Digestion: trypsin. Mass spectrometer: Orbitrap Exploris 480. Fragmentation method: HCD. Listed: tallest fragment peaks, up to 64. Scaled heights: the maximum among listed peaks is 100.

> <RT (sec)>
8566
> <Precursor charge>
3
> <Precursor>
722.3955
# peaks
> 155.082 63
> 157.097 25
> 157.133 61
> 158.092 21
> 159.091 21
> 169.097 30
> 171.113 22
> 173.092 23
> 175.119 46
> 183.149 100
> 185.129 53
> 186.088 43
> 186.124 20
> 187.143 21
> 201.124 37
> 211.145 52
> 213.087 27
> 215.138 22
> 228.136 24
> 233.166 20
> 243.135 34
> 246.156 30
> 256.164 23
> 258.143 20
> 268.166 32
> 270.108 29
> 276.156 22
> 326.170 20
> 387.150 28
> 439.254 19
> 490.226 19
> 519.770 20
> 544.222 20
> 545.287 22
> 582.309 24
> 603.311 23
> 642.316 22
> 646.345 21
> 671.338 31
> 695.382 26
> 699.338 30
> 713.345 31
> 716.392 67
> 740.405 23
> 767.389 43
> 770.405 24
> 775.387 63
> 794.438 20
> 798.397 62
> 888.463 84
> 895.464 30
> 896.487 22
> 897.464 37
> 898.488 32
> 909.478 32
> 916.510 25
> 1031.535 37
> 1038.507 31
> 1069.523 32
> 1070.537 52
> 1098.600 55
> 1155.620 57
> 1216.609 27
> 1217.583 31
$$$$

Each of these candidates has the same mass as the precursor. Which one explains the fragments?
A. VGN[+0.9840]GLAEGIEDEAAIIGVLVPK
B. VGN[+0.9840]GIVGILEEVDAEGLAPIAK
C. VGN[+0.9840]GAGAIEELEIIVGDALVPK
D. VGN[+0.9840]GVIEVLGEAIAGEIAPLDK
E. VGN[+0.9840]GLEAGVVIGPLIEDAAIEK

Best fit: E

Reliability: probable, 90%
Peak annotations:
157.097 b(2)
228.136 internal-AGV
256.164 internal-GVV
258.143 y(2)-H2O
268.166 internal-IGP
276.156 y(2)
387.150 internal-EDAA
642.316 b(7)
646.345 y(6)
671.338 a(8)
699.338 b(8)
716.392 prec-H2O^3
770.405 a(9)
775.387 y(7)
798.397 b(9)
888.463 y(8)
897.464 b(10)
1098.600 y(10)
1155.620 y(11)